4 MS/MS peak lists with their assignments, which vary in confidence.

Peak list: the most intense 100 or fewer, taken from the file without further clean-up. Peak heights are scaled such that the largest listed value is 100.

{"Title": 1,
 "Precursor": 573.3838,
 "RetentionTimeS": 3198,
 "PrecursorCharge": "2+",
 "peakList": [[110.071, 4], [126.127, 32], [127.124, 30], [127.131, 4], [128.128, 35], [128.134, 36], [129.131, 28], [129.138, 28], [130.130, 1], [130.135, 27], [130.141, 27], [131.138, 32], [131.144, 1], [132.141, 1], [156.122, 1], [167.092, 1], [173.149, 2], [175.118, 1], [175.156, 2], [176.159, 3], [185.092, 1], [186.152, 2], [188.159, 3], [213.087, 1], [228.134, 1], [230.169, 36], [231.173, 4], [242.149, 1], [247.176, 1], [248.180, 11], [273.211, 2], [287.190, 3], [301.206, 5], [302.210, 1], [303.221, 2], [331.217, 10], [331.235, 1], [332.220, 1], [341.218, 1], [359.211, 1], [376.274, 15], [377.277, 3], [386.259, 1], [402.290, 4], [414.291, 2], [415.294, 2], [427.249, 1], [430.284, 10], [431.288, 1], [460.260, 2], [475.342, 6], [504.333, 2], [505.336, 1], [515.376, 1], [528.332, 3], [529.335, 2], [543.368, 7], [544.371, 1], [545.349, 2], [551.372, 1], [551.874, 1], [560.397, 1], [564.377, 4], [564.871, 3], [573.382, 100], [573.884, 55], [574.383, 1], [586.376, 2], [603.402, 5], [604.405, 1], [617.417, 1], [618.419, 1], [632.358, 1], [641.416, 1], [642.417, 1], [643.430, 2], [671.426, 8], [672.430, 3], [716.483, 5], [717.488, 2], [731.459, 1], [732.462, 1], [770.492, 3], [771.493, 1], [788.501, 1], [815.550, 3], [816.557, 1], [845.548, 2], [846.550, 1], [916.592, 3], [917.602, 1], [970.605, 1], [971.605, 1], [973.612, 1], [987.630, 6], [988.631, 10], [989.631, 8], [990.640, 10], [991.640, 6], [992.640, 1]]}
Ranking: none found

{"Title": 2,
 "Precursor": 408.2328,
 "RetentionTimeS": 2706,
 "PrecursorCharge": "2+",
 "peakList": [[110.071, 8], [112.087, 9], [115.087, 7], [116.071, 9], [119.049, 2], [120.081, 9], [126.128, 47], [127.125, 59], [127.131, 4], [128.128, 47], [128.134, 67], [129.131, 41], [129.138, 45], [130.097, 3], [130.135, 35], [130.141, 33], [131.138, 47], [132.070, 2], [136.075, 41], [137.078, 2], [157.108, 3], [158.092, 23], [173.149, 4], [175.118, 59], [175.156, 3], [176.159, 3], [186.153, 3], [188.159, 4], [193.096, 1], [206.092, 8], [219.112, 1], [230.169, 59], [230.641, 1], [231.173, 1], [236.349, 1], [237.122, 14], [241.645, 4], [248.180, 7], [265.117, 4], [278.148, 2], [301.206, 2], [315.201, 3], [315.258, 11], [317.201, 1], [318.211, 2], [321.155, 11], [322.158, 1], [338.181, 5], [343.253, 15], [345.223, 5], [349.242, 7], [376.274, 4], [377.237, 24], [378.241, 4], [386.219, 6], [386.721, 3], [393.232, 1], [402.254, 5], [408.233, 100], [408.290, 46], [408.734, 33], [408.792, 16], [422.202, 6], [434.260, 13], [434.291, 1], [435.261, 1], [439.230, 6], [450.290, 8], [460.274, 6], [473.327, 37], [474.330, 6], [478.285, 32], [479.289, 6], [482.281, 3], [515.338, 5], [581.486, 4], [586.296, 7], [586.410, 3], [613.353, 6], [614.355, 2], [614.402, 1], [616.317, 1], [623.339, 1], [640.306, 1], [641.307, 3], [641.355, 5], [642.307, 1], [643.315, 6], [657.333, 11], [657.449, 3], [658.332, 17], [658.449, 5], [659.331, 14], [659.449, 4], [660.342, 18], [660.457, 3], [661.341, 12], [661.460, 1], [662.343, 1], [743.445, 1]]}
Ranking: no reliable match

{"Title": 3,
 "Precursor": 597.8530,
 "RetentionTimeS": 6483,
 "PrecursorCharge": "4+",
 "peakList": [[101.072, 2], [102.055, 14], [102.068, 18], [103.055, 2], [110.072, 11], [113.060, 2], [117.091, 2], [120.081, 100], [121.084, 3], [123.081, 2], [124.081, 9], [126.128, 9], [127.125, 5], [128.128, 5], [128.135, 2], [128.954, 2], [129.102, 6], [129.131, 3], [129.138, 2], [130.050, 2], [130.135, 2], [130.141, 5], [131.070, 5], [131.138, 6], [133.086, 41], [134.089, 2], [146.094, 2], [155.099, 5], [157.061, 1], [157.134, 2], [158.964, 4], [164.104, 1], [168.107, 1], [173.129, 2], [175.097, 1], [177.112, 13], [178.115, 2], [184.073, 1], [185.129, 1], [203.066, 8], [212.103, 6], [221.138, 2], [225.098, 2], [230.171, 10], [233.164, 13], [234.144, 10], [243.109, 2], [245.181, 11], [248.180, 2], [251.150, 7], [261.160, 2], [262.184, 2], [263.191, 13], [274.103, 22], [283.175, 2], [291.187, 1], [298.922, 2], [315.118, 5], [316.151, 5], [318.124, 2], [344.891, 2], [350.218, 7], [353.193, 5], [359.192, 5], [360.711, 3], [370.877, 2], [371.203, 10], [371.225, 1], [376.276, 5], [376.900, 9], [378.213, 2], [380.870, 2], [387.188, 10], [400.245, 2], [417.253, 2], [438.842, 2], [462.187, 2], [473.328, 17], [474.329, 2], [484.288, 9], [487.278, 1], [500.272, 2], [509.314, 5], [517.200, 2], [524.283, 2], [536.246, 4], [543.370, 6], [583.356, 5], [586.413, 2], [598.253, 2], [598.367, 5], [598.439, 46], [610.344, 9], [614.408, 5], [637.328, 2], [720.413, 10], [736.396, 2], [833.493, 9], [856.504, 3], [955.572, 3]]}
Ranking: unidentified

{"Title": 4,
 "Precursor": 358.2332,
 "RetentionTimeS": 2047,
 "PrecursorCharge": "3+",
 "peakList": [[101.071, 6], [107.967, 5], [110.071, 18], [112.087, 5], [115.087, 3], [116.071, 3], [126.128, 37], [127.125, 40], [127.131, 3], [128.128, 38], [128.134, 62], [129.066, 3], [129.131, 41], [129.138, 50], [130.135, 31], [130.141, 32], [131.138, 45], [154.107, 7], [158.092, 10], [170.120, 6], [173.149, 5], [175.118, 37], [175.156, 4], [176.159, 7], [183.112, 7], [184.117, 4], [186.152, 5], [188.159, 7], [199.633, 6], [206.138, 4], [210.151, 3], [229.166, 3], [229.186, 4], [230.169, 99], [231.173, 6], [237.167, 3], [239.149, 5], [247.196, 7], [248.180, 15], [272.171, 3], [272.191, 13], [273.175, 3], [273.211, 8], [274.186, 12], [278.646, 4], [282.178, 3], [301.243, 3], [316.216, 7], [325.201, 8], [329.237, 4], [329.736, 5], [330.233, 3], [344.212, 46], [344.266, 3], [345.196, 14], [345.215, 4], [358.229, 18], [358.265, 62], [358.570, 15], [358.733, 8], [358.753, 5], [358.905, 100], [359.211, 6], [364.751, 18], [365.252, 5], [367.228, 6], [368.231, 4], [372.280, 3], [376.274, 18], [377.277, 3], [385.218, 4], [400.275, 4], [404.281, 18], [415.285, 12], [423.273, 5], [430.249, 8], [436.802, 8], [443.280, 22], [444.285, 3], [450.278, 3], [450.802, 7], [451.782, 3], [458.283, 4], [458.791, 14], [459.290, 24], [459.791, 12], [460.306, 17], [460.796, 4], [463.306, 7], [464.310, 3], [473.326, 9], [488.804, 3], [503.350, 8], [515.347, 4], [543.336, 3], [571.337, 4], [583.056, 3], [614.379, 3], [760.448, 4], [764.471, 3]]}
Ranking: unassigned

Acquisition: The sample under study is from Mus musculus. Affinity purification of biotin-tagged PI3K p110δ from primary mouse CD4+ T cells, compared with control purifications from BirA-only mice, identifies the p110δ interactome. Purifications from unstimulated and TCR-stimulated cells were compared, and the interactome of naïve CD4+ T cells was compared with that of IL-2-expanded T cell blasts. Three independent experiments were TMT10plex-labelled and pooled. Sample details: material: CD4+ T cell blasts; extract: streptavidin affinity purification; mixed: p110δ-AviTag vs control pull-down, unstimulated vs TCR-stimulated. enzyme=trypsin. MS/MS on Q Exactive Plus, fragmentation by HCD.